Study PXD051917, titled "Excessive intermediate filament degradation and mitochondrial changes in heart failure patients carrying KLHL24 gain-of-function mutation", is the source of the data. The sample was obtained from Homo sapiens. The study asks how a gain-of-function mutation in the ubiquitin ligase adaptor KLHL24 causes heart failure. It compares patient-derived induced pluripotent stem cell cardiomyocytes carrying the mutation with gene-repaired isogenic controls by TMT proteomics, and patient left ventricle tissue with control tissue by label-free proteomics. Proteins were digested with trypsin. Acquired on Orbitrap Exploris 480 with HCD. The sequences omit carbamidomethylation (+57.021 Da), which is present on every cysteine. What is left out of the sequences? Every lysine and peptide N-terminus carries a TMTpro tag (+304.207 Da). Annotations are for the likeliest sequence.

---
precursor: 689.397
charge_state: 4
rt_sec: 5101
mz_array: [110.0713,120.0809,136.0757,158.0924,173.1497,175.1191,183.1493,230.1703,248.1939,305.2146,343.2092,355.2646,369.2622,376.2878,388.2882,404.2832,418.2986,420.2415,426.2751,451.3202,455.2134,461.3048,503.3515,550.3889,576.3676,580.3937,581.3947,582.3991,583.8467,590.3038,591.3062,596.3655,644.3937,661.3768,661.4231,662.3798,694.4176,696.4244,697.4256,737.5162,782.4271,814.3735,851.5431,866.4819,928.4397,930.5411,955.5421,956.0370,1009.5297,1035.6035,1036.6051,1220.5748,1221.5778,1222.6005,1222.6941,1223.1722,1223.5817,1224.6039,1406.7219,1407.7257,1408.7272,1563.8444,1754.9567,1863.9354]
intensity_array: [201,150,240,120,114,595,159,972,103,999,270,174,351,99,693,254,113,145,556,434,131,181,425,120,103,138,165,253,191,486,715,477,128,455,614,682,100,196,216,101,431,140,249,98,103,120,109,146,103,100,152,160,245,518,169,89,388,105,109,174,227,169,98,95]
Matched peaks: 175.12 y1; 851.54 y4; 426.28 y4(2+); 583.85 y7(2+); 1563.84 y11; 782.43 y11(2+); 1009.53 y15(2+); 737.52 b1; 369.26 b1(2+); 596.37 b5(2+); 158.09 y1-NH3; 455.21 internal-PIED; 120.08 F immonium; 305.21 intact tag
Assignment: KPIEDPANDTVDFPKR
Posterior probability: 0.90
PTMs: only the fixed ones; Explained intensity: 27%; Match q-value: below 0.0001; Neutral mass: 2753.559 Da